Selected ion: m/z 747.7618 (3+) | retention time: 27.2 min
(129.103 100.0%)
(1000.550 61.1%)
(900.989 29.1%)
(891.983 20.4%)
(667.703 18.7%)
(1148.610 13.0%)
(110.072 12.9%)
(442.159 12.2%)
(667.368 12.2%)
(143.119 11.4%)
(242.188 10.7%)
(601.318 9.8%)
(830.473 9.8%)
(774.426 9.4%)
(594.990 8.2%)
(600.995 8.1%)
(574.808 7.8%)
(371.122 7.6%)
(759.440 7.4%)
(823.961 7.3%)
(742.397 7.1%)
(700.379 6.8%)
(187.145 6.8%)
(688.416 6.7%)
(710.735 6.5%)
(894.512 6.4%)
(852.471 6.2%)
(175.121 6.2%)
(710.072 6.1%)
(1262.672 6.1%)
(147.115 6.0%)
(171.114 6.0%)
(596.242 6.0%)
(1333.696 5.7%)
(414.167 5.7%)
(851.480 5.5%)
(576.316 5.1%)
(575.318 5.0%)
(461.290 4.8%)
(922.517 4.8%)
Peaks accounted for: 147.12 [y1]; 759.44 [y8]; 830.47 [y9]; 894.51 [y17^2]; 1000.55 [y19^2]; 667.37 [y19^3]; 710.07 [y20^3]; 242.19 [b2]; 129.10 [y1-H2O]; 667.70 [y19^3 13C]
Matches:
1) IKPDLQFVKDVQAAGGEAVKK, probability 90%
Mods: none
Monoisotopic mass: 2240.2529 Da
Precursor mass error: +4.8 ppm
Matched intensity: 48%
Cleavages seen: 6 of 20
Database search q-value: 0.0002
Source protein: Heterodisulfide reductase subunit E (C3Y92_17690, A0A4P6HNY6)
Location: 7-27
Residues whose order the peaks leave open: P3-D4, L5-Q12, A14-K20

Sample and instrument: The proteins underwent trypsin digestion. Note that the data were acquired on Orbitrap Exploris 480 with HCD fragmentation.